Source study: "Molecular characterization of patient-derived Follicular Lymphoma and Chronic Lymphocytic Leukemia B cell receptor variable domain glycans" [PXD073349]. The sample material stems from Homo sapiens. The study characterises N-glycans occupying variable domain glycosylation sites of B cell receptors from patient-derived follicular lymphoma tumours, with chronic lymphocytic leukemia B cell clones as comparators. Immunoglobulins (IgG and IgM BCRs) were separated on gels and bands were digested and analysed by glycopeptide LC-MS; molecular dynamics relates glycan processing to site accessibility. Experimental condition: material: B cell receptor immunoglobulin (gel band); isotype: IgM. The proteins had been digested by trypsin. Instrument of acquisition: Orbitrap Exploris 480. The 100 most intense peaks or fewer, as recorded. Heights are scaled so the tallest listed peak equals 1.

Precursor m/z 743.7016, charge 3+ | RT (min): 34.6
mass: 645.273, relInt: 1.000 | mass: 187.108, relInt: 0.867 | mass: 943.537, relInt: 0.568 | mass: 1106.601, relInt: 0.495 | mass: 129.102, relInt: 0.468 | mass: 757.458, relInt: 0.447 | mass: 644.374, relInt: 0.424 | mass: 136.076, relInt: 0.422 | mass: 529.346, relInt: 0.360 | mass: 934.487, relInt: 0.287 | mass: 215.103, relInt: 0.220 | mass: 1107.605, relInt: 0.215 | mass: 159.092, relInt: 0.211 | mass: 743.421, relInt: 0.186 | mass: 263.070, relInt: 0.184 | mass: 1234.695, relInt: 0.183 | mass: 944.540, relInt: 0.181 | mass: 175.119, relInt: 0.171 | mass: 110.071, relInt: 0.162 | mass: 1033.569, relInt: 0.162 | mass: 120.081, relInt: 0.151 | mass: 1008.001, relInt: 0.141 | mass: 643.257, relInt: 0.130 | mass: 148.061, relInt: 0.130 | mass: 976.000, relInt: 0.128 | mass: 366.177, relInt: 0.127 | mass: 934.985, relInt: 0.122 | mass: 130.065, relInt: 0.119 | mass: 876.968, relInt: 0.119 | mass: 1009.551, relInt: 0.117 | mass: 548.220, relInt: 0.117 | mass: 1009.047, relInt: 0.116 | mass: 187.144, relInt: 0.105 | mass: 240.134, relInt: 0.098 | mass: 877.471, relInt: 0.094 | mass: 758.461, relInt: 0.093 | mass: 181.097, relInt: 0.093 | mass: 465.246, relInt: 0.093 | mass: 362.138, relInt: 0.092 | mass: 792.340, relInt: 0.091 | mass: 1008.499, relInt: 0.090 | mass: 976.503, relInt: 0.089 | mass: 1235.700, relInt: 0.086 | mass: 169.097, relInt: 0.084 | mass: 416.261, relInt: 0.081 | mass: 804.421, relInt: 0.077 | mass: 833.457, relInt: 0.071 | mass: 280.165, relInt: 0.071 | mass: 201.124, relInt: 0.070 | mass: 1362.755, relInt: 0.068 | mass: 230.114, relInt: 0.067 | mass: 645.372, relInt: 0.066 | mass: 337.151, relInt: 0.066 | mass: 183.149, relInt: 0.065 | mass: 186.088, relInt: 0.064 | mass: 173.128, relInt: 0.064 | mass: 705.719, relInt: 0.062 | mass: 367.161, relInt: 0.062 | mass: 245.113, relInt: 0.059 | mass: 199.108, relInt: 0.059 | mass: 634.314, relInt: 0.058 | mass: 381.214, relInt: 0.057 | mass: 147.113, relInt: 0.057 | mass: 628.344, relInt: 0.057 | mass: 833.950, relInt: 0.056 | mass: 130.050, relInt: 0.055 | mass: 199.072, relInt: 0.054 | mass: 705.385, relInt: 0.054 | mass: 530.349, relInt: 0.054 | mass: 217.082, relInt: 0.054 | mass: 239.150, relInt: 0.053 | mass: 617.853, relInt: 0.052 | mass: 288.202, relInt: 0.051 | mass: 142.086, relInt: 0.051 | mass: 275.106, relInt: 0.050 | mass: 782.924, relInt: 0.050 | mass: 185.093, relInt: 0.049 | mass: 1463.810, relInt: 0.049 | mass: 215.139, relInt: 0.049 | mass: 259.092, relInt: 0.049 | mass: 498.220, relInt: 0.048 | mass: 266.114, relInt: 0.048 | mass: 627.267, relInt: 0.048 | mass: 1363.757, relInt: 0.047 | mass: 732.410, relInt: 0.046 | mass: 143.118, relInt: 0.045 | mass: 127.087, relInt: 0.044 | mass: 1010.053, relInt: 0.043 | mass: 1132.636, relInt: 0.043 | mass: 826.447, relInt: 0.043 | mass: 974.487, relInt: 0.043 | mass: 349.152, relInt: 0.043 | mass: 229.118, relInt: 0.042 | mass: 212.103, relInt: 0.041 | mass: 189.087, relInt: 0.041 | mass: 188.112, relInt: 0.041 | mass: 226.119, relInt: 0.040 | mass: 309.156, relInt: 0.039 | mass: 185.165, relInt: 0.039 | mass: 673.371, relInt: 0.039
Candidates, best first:
1) DVM[+15.9949]DSTTTQKYWIDIQLR, 0.99
Modifications: oxidation on M3; Chemical formula: C97H153N25O33S; Calculated mass: 2228.0783 Da; Cleavages seen: 16 of 17; From protein: Pre-mRNA-processing-splicing factor 8 (PRPF8, Q6P2Q9); Protein positions: 1650-1667; Stretches of unproven order: D1-V2
Fragment ions:
y1: 175.119
y2: 288.202
y3: 416.261
y4: 529.346
y5: 644.374
y6: 757.458
y7: 943.537
y8: 1106.601
y9: 1234.695
y9++: 617.853
y10: 1362.755
y11: 1463.810
y11++: 732.410
y12++: 782.924
y13++: 833.457
y14++: 876.968
y15++: 934.487
y16++: 1008.001
b2: 215.103
b3: 362.138
y10-NH3++: 673.371
y16-CH4SO++: 976.000
a2: 187.108
int(ST): 189.087
int(ID-CO): 201.124
int(TQ-H2O): 212.103
int(ID): 229.118
int(TQ): 230.114
int(M[+15.9949]D): 263.070
immonium Y: 136.076
immonium W: 159.092
a2 M+1: 188.112
y4 M+1: 530.349
y5 M+1: 645.372
y6 M+1: 758.461
y14++ M+1: 877.471
y15++ M+1: 934.985
y7 M+1: 944.540
y16-CH4SO++ M+1: 976.503
y16++ M+1: 1008.499
y8 M+1: 1107.605
y9 M+1: 1235.700
y10 M+1: 1363.757